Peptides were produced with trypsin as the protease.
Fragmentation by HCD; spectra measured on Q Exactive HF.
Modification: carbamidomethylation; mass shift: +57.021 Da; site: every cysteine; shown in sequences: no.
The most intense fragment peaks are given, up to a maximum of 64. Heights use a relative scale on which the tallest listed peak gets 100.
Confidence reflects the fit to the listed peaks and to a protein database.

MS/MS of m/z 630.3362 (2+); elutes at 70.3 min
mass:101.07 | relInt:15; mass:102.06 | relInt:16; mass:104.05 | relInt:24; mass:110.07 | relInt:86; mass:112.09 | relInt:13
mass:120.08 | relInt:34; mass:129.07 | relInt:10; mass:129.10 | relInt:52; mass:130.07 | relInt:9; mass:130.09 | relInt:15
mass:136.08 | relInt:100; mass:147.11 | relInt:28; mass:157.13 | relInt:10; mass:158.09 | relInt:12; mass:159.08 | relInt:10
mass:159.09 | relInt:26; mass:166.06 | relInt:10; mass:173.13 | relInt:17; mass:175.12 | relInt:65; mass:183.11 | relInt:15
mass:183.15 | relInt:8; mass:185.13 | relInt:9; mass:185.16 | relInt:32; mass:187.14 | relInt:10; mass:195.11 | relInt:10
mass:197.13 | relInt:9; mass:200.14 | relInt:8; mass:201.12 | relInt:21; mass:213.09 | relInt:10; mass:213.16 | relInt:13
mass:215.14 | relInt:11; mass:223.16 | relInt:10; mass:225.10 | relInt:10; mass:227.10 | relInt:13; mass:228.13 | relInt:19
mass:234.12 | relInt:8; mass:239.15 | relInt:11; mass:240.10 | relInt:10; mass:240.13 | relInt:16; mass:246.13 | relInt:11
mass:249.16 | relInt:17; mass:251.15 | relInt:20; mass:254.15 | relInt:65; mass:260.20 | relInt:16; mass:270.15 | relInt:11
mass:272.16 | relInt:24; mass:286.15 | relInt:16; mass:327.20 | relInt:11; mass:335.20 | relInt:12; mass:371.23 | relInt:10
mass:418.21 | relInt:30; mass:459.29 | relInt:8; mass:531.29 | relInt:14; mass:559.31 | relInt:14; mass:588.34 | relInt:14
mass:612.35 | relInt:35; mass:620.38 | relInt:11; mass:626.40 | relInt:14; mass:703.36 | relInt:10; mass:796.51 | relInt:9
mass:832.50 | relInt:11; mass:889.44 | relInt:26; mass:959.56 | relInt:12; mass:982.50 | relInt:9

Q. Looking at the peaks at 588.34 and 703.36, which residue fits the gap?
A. Observed 115.02, residue mass 115.03, matched to aspartate (D).

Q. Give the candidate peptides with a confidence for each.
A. ASLVWDEAQKL (confidence 99%)

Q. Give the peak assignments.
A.
101.07 immonium Q
102.06 immonium E
159.08 b2
159.09 immonium W
254.15 b3-18
260.20 y2
272.16 b3
371.23 b4
459.29 y4
588.34 y5
703.36 y6
889.44 y7